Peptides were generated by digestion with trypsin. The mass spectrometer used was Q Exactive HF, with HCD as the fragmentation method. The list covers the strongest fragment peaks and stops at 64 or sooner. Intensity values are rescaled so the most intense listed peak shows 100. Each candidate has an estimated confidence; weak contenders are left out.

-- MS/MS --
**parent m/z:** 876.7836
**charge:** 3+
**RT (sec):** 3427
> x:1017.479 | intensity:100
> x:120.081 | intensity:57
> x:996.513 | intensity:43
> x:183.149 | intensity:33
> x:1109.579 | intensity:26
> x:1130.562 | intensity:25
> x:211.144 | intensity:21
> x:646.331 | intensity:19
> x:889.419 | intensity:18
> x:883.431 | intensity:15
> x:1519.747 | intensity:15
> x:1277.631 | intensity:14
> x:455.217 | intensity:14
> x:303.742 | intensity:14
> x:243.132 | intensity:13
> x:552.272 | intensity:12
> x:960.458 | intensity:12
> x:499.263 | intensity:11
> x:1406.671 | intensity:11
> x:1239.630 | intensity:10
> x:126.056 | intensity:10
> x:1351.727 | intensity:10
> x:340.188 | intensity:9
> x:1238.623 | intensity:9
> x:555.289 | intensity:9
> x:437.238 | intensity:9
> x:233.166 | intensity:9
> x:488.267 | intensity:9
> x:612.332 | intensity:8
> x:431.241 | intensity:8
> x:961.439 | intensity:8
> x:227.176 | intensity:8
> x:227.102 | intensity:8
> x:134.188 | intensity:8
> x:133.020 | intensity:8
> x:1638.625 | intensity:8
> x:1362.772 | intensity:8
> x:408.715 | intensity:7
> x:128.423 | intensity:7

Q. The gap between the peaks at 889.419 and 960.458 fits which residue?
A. The gap equals 71.039 and corresponds to alanine (A), which has a residue mass of 71.037.

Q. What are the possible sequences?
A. IPPELDMSLLLEFIGANEGTGHFK
Estimated confidence: high

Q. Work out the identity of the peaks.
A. immonium F at 120.081, a(2) at 183.149, b(2) at 211.144, int(PE) at 227.102, int(LL) at 227.176, int(EL) at 243.132, int(PEL) at 340.188, y(3) at 431.241, b(4) at 437.238, int(PELD) at 455.217, y(4) at 488.267, int(PPELD) at 552.272, y(6) at 646.331, b(8) at 883.431, y(8) at 889.419, y(9) at 960.458, b(9) at 996.513, y(10) at 1017.479, b(10) at 1109.579, y(11) at 1130.562, y(12) at 1277.631, b(12) at 1351.727, y(13) at 1406.671, y(14) at 1519.747

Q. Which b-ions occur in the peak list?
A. b2, b4, b8, b9, b10 and b12.